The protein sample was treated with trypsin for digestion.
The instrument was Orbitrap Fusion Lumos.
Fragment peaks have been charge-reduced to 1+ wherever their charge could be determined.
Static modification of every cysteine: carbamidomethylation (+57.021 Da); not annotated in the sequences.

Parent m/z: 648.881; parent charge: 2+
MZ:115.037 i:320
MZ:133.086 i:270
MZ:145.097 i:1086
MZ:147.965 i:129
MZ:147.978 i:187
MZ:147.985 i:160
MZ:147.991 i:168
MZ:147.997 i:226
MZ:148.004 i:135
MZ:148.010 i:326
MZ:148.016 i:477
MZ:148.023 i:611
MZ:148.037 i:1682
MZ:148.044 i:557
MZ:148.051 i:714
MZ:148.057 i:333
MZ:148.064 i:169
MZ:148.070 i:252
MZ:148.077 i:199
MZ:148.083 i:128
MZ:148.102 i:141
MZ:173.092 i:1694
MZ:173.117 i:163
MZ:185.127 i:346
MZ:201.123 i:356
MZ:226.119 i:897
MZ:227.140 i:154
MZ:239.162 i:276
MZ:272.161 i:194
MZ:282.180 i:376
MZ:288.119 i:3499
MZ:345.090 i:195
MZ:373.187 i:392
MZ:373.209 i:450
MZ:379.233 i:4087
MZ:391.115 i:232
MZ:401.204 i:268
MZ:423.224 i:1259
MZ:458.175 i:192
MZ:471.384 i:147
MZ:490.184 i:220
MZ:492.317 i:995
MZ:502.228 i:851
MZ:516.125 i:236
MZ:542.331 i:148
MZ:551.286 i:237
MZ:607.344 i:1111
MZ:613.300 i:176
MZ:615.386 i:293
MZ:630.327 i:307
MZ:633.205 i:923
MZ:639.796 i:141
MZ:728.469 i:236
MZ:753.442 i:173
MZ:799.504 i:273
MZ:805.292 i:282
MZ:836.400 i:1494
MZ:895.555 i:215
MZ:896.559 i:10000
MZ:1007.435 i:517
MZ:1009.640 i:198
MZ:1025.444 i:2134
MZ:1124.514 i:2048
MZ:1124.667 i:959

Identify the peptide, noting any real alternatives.
#1 TADIPALFLLGR(+10), probability 99%

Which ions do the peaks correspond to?
ion	m/z
y8	896.559
b3	288.119
b2	173.092
a2	145.097
y10	1124.667
a4	373.209
internal IPA	282.180
y1	185.127
y5	615.386
y7	799.504
b4	401.204
b6-H2O	551.286
y6	728.469
y9	1009.640
internal PALFL	542.331